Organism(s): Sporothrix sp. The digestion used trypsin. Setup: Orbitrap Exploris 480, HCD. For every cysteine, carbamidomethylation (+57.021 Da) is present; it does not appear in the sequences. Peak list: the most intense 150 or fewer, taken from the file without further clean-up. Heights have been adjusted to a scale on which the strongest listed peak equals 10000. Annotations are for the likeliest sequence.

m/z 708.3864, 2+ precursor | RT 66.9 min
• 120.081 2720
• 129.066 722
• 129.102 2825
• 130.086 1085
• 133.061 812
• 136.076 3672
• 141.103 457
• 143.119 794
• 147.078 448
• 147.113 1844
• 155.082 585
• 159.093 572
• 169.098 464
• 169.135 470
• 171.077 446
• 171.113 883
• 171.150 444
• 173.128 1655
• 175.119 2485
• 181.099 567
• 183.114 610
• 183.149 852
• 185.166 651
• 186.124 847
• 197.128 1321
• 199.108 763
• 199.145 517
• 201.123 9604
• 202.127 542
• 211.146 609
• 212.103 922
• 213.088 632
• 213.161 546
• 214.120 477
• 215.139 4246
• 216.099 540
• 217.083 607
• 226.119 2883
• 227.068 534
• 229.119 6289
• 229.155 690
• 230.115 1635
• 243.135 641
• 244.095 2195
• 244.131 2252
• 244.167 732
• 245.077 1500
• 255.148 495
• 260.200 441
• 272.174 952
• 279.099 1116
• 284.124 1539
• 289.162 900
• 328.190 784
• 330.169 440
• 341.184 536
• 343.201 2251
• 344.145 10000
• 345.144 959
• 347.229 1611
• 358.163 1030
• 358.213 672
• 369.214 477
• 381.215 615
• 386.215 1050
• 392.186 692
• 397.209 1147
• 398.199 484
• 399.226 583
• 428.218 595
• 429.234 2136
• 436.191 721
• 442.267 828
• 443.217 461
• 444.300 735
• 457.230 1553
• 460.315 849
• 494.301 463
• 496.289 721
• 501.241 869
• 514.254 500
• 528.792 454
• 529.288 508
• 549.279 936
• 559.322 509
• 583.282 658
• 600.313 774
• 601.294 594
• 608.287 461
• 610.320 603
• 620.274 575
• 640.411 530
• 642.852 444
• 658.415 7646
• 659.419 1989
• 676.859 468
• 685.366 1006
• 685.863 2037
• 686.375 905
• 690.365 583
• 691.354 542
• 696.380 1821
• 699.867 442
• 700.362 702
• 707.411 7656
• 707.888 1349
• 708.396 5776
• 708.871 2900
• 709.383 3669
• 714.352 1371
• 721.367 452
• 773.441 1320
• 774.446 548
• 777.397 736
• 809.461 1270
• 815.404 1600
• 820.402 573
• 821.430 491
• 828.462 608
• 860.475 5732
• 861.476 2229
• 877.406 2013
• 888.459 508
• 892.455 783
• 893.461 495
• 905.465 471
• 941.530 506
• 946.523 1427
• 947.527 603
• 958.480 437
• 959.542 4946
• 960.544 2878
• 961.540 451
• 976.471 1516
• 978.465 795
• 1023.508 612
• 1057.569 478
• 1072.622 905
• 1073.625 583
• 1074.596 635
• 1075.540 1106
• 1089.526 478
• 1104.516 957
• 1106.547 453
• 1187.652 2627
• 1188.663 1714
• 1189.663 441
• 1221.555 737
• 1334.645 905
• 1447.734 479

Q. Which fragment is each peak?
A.
147.113	y1 +K
260.200	y2 +L
347.229	y3 +S
460.315	y4 +L
658.415	y6 +PT
773.441	y7 +D
860.475	y8 +S
959.542	y9 +V
1072.622	y10 +I
1187.652	y11 +D
229.119	b2 +VE
344.145	b3 +D
457.230	b4 +I
129.102	y1-H2O
130.086	y1-NH3
941.530	y9-H2O
201.123	a2
429.234	a4
699.867	precursor-NH3++
328.190	internal DIV
358.163	internal EDI
399.226	internal PTLS
202.127	a2 M+1
659.419	y6 M+1
774.446	y7 M+1
861.476	y8 M+1
960.544	y9 M+1
961.540	y9 M+2
1073.625	y10 M+1
1188.663	y11 M+1
1189.663	y11 M+2

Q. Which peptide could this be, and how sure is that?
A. VEDIVSDPTLSLK
Confidence: 0.99
Next best: -
Probably co-isolated: EIPNSHILDQYTNVDNPR, charge 3, m/z 709.01; its peaks: y1 175.119, b2 243.135, y2 272.174, y3 386.215, y4 501.241, y5 600.313, y6 714.352, y7 815.404, y8 978.465, y10 1221.555